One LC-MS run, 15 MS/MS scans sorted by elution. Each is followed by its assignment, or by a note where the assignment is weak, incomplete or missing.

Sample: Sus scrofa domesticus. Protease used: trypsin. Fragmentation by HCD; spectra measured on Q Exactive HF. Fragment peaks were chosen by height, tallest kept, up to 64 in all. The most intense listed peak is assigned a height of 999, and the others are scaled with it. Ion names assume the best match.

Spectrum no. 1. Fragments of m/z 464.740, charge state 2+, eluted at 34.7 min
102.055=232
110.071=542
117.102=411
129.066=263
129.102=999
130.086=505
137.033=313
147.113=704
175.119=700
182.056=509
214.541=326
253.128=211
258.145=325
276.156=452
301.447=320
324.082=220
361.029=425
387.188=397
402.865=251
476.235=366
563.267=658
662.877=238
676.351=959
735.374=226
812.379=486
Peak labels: no ion series assigned
Plausible peptides: none found

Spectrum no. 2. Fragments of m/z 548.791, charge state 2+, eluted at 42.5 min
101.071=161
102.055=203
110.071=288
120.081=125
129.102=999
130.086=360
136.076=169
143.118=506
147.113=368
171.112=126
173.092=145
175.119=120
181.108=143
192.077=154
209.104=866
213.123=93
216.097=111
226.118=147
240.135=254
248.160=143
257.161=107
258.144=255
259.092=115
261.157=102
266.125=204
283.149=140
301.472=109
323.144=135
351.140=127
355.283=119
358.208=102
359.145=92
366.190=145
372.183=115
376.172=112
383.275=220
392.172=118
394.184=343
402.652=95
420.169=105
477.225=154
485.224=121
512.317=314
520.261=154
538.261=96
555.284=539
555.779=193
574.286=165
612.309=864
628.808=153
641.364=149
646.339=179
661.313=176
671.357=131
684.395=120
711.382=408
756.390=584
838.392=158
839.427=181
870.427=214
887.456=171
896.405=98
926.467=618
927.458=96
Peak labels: 147.113: y1 +K, 261.157: y2 +N, 358.208: y3 +P, 711.382: y7, 257.161: b2 +KQ, 129.102: y1-H2O, 130.086: y1-NH3, 240.135: b2-NH3, 101.071: imm(Q), 102.055: imm(E)
Plausible peptides:
1. KQEAQGPPNK [leaning, 75%]
Another precursor seems to contribute: RLLEEDNKEELQK, charge 3, m/z 548.62; its peaks: 383.275: b3, 512.317: b4, 641.364: b5, 646.339: y5, 756.390: b6, 870.427: b7

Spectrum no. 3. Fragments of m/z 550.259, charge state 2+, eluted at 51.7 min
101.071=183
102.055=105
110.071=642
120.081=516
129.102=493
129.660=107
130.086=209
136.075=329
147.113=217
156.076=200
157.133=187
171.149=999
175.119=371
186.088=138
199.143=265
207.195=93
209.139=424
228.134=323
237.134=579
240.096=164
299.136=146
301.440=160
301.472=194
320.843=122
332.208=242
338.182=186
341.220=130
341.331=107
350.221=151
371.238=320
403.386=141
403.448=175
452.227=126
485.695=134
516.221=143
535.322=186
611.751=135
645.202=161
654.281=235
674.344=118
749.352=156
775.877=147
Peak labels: no ion series assigned
Plausible peptides: no peptide assigned

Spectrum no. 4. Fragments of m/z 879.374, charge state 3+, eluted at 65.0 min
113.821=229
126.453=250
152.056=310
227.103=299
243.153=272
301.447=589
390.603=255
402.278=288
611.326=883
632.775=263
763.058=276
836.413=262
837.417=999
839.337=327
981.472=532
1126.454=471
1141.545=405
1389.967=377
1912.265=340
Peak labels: 611.326: y6, 837.417: y8 +PE, 981.472: y10 +GS, 839.337: b8, 1126.454: b11 +TDA, 227.103: internal PE
Plausible peptides:
1. C(+57.02)GHENLGATDAPEGMDGSPEPGQGPR [tentative, 60%]

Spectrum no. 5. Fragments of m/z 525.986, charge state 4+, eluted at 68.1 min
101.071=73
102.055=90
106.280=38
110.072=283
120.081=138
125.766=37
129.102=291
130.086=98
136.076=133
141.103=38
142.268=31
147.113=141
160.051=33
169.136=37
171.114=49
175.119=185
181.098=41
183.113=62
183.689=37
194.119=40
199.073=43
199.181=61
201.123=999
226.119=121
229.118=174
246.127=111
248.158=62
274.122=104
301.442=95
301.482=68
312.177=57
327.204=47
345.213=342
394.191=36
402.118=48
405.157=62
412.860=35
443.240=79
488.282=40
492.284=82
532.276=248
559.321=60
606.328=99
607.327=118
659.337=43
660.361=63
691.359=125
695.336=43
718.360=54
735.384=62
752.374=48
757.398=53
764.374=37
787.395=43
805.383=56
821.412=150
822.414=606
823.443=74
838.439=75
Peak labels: 175.119: y1 +R, 312.177: y2 +H, 691.359: y5 +HLE, 838.439: y6 +F, 532.276: y8 2+ +PQ, 274.122: b2 +C(+57.02)L, 405.157: b3 +M, 821.412: y6-NH3, 246.127: a2, 752.374: internal PQFHLE, 101.071: imm(Q), 102.055: imm(E), 110.072: imm(H), 120.081: imm(F)
Plausible peptides:
1. C(+57.02)LMTSENSDPQFHLEHR [fairly confident, 90%]
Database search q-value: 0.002

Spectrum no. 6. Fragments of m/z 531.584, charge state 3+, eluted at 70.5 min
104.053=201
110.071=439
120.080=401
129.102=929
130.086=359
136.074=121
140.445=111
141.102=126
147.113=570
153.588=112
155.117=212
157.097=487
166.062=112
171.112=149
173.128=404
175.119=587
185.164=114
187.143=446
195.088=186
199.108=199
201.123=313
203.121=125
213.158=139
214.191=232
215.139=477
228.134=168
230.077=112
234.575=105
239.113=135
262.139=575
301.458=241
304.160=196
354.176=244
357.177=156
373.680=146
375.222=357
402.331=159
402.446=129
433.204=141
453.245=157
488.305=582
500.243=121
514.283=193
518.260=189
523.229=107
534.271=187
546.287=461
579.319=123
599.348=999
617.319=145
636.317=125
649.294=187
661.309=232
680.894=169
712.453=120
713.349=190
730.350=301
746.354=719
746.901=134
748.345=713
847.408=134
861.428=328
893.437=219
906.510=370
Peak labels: 175.119: y1 +R, 518.260: y4 +EVD, 617.319: y5 +V, 746.354: y6 +E, 373.680: y6 2+, 199.108: b2 +TP, 500.243: y4-H2O, 171.112: a2, 120.080: imm(F)
Plausible peptides:
1. TPEEDFKEVEVDR [leaning, 70%]

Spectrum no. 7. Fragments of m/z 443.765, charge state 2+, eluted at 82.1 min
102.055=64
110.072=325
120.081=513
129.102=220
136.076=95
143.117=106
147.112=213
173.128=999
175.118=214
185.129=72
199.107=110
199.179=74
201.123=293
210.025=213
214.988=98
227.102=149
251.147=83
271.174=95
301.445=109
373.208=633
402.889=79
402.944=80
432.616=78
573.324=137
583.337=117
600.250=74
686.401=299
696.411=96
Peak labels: 147.112: y1 +K, 373.208: y3 +PE, 573.324: y5 +SL, 686.401: y6 +L, 201.123: b2 +SL, 129.102: y1-H2O, 173.128: a2, 199.107: internal PE-CO, 227.102: internal PE, 102.055: imm(E)
Plausible peptides:
1. SLLSLPEK [leaning, 75%]

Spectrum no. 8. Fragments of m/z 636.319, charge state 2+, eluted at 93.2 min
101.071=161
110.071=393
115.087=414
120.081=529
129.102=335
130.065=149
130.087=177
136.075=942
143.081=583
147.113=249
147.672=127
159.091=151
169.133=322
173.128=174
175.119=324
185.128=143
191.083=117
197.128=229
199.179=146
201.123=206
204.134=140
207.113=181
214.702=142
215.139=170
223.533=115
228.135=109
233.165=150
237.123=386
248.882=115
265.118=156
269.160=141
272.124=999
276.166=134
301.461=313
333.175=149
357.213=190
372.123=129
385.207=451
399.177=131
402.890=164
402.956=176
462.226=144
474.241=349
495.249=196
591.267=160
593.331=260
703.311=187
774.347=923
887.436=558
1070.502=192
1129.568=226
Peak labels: no ion series assigned
Plausible peptides: no peptide assigned

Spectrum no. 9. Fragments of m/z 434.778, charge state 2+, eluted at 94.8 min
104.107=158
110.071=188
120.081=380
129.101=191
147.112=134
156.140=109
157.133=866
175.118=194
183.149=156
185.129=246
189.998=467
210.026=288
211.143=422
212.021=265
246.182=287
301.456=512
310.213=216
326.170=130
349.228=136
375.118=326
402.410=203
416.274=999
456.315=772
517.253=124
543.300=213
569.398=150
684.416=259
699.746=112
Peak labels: 147.112: y1 +K, 246.182: y2 +V, 456.315: y4 +PL, 569.398: y5 +I, 684.416: y6 +D, 185.129: b2 +AL, 129.101: y1-H2O, 157.133: a2, 310.213: internal PLV, 326.170: internal DIP
Plausible peptides:
1. ALDIPLVK [fairly confident, 85%]
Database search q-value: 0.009

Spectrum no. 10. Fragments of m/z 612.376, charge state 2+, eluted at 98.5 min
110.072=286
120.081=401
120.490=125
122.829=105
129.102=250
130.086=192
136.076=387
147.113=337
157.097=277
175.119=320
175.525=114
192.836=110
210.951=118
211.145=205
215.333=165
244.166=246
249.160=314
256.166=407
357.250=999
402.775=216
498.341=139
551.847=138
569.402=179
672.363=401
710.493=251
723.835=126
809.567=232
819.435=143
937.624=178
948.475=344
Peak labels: 175.119: y1 +R, 498.341: y4 +ILP, 710.493: y6 +VI, 809.567: y7 +V, 937.624: y9 +GA
Plausible peptides:
1. QSAGAVVIILPR [fairly confident, 85%]
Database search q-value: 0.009

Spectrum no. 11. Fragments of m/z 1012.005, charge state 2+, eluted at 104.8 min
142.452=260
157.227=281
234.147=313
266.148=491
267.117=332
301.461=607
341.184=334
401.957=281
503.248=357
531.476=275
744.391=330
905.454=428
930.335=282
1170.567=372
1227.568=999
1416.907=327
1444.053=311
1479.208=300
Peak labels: 234.147: y2 +SK, 503.248: y5 +GPD, 744.391: y7 +LQ, 1170.567: y11, 905.454: y18 2+, 341.184: internal GVPS
Plausible peptides:
1. GGVPSVGLEGPDVDLQGPDSK [fairly confident, 90%]
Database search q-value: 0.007

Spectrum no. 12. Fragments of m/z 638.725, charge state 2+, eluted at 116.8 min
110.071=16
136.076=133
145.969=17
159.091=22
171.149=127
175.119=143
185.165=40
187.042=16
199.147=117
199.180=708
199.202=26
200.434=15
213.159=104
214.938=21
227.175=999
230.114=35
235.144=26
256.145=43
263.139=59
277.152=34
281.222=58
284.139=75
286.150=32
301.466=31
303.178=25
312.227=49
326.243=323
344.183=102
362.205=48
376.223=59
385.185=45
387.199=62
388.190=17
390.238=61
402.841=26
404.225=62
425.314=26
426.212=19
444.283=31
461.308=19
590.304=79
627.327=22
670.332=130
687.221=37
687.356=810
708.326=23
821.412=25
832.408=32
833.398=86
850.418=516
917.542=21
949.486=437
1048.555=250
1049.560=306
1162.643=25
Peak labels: no ion series assigned
Plausible peptides: not identified
Part of the spectrum fits: LLVVYPWTQR, charge 2, m/z 637.86; its peaks: 175.119: y1, 227.175: b2, 303.178: y2, 326.243: b3, 404.225: y3, 425.314: b4, 590.304: y4, 687.356: y5, 850.418: y6, 949.486: y7, 1048.555: y8

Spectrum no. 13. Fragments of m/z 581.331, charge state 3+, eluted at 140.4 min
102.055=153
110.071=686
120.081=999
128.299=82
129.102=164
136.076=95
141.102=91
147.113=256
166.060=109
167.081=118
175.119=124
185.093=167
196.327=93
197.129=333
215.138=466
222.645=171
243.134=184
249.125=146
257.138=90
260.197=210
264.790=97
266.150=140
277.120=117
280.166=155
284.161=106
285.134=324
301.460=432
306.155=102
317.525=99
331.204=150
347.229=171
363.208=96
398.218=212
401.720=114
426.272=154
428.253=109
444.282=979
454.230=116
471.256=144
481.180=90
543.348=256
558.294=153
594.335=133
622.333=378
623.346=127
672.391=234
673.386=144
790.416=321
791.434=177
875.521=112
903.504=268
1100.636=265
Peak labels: 147.113: y1 +K, 260.197: y2 +I, 347.229: y3 +S, 444.282: y4 +P, 222.645: y4 2+, 243.134: b2 +EI, 129.102: y1-H2O, 426.272: y4-H2O, 102.055: a1, 215.138: a2, 120.081: imm(F)
Plausible peptides:
1. EISGRARPQFRPSIK [fairly confident, 90%]
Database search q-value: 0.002

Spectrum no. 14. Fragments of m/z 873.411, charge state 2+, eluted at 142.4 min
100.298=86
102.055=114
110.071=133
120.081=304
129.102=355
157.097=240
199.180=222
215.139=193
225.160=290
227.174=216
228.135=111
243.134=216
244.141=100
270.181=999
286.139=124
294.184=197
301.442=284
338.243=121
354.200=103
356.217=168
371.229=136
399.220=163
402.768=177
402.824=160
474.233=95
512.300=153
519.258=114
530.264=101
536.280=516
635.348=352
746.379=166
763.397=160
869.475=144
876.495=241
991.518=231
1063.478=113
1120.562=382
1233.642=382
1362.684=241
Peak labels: 1063.478: y9, 157.097: b2 +GV, 270.181: b3 +I, 536.280: b5 +HE, 129.102: a2, 102.055: imm(E), 110.071: imm(H), 120.081: imm(F)
Plausible peptides:
1. GVIHEFMGQQQNAMR [doubtful, 30%]
Another precursor seems to contribute: GVLLEIEDLQVNQFK, charge 2, m/z 872.98; its peaks: 294.184: y2, 635.348: y5, 876.495: y7, 991.518: y8, 1120.562: y9, 1233.642: y10, 1362.684: y11

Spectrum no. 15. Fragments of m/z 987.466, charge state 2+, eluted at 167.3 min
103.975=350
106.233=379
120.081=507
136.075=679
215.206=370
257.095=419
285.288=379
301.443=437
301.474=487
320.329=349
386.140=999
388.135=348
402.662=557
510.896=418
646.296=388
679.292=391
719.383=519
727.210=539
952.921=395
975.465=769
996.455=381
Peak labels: no ion series assigned
Plausible peptides: none found